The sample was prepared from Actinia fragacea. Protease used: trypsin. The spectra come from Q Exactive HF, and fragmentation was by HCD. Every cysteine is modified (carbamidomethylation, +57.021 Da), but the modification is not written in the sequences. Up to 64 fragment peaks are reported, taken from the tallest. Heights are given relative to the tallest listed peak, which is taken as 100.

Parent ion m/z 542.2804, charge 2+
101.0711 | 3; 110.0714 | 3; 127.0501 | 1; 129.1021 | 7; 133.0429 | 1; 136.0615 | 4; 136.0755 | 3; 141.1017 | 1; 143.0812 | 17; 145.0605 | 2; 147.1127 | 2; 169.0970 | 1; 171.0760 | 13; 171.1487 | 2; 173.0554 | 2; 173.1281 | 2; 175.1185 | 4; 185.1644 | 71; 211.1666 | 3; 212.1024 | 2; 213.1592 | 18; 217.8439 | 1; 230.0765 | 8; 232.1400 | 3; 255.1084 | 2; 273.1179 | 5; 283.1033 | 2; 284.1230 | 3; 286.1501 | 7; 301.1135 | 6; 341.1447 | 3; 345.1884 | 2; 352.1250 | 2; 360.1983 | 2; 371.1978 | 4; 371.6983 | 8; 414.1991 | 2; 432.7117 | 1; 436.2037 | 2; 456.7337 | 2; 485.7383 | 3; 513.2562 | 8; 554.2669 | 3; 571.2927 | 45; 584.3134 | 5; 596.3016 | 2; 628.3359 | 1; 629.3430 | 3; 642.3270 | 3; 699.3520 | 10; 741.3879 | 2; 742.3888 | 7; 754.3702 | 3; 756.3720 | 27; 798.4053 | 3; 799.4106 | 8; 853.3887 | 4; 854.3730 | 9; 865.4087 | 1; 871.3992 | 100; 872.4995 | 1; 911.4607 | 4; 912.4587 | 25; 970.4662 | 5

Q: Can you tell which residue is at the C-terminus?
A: It is arginine (R).

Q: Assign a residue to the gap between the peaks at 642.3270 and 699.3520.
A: Observed difference: 57.0250. Matching residue: glycine (G). Residue mass: 57.0215.

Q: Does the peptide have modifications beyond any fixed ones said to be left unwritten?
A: Yes, namely deamidation on N3.

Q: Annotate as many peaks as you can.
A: 175.12: y1 +R, 232.14: y2 +G, 360.20: y3 +Q, 571.29: y5 +PN, 286.15: y5^2, 642.33: y6 +A, 699.35: y7 +G, 756.37: y8 +G, 871.40: y9 +N[Deamidated], 436.20: y9^2, 970.47: y10 +V, 485.74: y10^2, 213.16: b2 +LV, 554.27: y5-17, 854.37: y9-17, 185.16: a2, 141.10: internal AP-28, 145.06: internal N[Deamidated]G-28, 169.10: internal AP, 173.06: internal N[Deamidated]G, 212.10: internal PN, 230.08: internal N[Deamidated]GG, 301.11: internal N[Deamidated]GGA, 101.07: Imm-Q

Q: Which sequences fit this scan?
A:
1. LVN[Deamidated]GGAPNQGR	0.99

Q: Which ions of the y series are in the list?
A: y1, y2, y3, y5, y6, y7, y8, y9 and y10.

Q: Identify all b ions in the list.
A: b2.

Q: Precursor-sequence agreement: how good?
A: Expected m/z 542.2807; deviation -0.6 ppm.